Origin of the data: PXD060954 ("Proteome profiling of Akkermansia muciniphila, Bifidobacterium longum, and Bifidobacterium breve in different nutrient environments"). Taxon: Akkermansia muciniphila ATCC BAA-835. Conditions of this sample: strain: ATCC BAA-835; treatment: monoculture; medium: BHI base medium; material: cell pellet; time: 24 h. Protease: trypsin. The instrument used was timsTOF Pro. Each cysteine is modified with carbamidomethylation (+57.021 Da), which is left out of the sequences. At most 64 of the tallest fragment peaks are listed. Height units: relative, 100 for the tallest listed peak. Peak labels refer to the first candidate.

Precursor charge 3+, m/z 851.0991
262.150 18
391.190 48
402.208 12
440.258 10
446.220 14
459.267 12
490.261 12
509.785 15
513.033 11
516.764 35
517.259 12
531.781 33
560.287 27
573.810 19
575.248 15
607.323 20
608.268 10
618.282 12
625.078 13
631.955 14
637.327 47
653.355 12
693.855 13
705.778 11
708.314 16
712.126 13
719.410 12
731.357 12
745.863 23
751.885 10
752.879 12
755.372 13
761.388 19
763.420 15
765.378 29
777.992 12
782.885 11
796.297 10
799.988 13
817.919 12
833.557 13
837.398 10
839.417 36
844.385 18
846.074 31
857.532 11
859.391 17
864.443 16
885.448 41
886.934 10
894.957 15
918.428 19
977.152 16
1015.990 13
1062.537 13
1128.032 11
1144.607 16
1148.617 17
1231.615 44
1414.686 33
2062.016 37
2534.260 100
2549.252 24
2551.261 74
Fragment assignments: {"262.150": "y2 +SR", "391.190": "y3 +E", "490.261": "y4 +V", "637.327": "y5 +F", "765.378": "y6 +Q", "864.443": "y7 +V", "1062.537": "y9 +PT", "531.781": "y9^2", "560.287": "y10^2 +G", "755.372": "b7", "918.428": "b8 +Y", "1144.607": "b10 +IL", "1231.615": "b11 +S", "2062.016": "b19", "751.885": "y14-H2O^2", "607.323": "b11-H2O^2", "1414.686": "b13-H2O", "885.448": "b17-NH3^2", "2551.261": "precursor"}
ID: N[Deamidated]GRPTDIYILSSNGPTVQFVESR
How sure: 98%
Other possibilities: none in contention
Mods: deamidation on N1
Chemical formula: C111H175N31O38
Calculated monoisotopic mass: 2550.2714 Da
Precursor mass error: +1.6 ppm
Matched intensity: 42%
Bond coverage: 12 of 22
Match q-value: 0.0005
Neutral mass: 2550.275 Da
Residues the ladder does not order: N1-I7, S12-N13, P15-T16, S22-R23